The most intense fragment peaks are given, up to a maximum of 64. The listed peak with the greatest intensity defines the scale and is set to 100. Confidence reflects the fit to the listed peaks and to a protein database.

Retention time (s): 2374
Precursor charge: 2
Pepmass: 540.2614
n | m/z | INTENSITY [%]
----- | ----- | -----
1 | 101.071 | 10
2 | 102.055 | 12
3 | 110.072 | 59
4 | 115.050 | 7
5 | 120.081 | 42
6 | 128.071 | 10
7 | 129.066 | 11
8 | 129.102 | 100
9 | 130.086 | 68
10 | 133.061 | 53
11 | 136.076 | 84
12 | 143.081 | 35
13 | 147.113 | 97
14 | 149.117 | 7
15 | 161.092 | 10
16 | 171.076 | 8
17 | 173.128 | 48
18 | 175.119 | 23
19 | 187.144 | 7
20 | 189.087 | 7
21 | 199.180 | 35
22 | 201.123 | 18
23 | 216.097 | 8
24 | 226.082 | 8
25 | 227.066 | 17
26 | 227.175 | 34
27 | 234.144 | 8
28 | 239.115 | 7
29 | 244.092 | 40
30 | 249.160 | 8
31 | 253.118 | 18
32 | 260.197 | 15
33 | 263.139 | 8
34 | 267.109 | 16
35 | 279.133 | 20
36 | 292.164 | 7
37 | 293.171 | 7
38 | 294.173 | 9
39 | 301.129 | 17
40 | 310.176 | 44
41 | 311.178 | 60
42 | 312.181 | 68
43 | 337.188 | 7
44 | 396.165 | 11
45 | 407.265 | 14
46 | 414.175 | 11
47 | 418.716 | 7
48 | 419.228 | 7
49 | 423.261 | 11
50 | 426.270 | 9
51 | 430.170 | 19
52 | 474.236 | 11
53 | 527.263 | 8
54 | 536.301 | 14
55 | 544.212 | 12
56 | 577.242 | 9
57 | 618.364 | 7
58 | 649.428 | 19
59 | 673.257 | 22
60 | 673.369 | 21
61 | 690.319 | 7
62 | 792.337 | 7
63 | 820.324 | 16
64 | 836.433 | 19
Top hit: DQYHEFLK (prob. 99%)
Calculated mass: 1078.5084 Da
From protein: Nucleolar complex protein 1 (Noc1, Q9VTE6)
Location: 396-403
Taxon: Drosophila melanogaster
Measured neutral mass: 1078.508 Da
Assigned peaks: 147.11: y1, 260.20: y2, 407.27: y3, 536.30: y4, 673.37: y5, 337.19: y5^2+, 836.43: y6, 418.72: y6^2+, 244.09: b2, 544.21: b4, 673.26: b5, 820.32: b6, 129.10: y1-H2O, 130.09: y1-NH3, 474.24: y7-NH3^2+, 226.08: b2-H2O, 227.07: b2-NH3, 216.10: a2, 239.12: int HE-CO, 267.11: int HE, 301.13: int YH, 396.17: int HEF-H2O, 414.18: int HEF, 430.17: int YHE, 527.26: int HEFL, 577.24: int YHEF, 101.07: imm Q, 102.06: imm E, 110.07: imm H, 120.08: imm F, 136.08: imm Y

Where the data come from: Sample species: Drosophila melanogaster. Proteins were cut into peptides with trypsin. Fragmentation by HCD; spectra measured on Q Exactive.